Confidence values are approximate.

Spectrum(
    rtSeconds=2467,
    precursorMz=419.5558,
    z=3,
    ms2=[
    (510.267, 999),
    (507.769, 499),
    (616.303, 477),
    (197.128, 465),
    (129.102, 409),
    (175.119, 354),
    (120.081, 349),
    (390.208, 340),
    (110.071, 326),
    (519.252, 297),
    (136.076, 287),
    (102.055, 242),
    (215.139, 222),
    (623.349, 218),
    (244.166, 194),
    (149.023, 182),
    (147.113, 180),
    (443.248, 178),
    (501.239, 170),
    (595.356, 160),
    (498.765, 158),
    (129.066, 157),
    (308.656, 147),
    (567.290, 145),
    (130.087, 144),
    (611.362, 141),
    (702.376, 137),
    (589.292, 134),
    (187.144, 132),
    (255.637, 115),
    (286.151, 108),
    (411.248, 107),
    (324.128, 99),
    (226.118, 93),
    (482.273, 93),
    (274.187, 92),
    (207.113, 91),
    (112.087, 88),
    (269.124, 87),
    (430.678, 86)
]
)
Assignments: 175.119: y1+, 390.208: y3+, 519.252: y4+, 616.303: y5+, 308.656: y5++, 443.248: y7++, 507.769: y8++, 501.239: y4-H2O+, 498.765: y8-H2O++, 510.267: b4-H2O+, 255.637: b4-H2O++, 623.349: b5-H2O+, 102.055: a1+, 215.139: a2+, 286.151: internal-ER, 112.087: imm. R-NH3
Assignment: EIERLPENTR
Assignment confidence: 99%
Modifications: none
Elemental formula: C52H89N17O19
Calculated mass: 1255.6521 Da
Intensity explained: 52%
Backbone bonds with an ion: 6 of 9
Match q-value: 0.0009
From protein: Prefoldin subunit 1 (DPMN_032746, A0A9D4M5N2)
Residues: 57-66
Observed mass: 1255.646 Da
Order not shown by the fragments: E1-I2, R4-L5, N8-T9

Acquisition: organism=Dreissena rostriformis bugensis. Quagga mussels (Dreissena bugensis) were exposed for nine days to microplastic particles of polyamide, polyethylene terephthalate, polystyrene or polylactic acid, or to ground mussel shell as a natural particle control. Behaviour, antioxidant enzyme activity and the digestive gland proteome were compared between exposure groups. Experimental condition: material: digestive gland. The proteins underwent trypsin digestion. The mass spectrometer was Q Exactive HF-X.